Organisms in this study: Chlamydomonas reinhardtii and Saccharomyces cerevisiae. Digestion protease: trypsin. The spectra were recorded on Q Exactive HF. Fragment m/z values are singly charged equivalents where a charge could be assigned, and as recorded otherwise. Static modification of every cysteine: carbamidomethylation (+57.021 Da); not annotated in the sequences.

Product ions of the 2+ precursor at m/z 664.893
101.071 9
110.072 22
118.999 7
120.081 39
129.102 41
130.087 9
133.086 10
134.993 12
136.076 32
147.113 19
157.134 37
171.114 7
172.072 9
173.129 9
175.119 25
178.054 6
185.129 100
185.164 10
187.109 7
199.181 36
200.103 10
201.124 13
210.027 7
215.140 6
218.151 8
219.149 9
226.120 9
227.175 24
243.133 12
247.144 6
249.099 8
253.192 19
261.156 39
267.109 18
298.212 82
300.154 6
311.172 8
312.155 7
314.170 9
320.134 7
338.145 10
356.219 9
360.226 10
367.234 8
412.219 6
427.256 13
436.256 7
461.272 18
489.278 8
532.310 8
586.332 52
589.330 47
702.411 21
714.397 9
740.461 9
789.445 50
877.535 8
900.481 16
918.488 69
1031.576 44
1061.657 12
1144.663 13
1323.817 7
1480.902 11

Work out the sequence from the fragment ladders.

A neutral mass of 1327.771 Da follows from the precursor at m/z 664.893 with charge 2+.

The y ions, taken from the C-terminus, build up from water plus a proton (19.018):
y1 147.113: +128.095 = K
y2 261.156: +114.043 = N
y3 360.226: +99.070 = V
y4 461.272: +101.046 = T
y5 532.310: +71.038 = A
y6 589.330: +57.020 = G
y7 702.411: +113.081 = L/I
y8 789.445: +87.034 = S
y9 918.488: +129.043 = E
y10 1031.576: +113.088 = L/I
y11 1144.663: +113.087 = L/I
Going from the last y ion to the whole peptide (MH+): 184.12 = a gap, perhaps A + L/I

Stepping through the b ions from the N-terminus, beginning from a proton (1.007):
b2 185.129: +184.122 = a gap, perhaps A + L/I
b3 298.212: +113.083 = L/I
b? 740.461: +442.249 = unidentified residues

That gives [184.122 Da]LLESLGATVNK; these steps do not settle the rest. Leu and Ile weigh the same, so both are written L.

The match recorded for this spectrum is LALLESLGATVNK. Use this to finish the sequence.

184.122: LA, 184.121 by calculation
Calculated mass 1327.771 Da; observed 1327.771 Da.

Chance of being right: 0.99
Peak annotations:
  147.113 y1 +K
  261.156 y2 +N
  360.226 y3 +V
  461.272 y4 +T
  532.310 y5 +A
  589.330 y6 +G
  702.411 y7 +L
  789.445 y8 +S
  918.488 y9 +E
  1031.576 y10 +L
  1144.663 y11 +L
  185.129 b2 +LA
  298.212 b3 +L
  740.461 b7
  129.102 y1-H2O
  130.087 y1-NH3
  900.481 y9-H2O
  157.134 a2
  171.114 internal LG
  173.129 internal SL-CO
  199.181 internal LL-CO
  201.124 internal SL
  215.140 internal LE-CO
  227.175 internal LL
  243.133 internal LE
  356.219 internal LLE
  427.256 internal ALLE